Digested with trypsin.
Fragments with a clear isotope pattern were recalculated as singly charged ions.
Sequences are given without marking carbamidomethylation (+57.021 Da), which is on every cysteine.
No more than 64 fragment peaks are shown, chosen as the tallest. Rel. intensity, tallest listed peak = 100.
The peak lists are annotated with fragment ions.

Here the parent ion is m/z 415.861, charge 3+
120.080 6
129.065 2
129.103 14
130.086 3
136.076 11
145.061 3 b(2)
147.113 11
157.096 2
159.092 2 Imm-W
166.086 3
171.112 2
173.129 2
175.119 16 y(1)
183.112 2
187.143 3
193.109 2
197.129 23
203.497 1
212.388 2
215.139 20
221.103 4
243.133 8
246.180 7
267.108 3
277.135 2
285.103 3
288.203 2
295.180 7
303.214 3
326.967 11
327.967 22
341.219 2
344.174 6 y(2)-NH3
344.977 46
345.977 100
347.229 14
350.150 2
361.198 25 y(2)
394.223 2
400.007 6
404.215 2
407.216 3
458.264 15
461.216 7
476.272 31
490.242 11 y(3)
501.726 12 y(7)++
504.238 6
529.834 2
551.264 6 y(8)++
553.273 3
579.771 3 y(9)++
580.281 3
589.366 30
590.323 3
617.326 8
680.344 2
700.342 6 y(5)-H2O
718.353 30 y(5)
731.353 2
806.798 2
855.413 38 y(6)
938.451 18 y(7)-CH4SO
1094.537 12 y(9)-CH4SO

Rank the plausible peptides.
SGVM(ox)HEVEWR
Match probability: 99%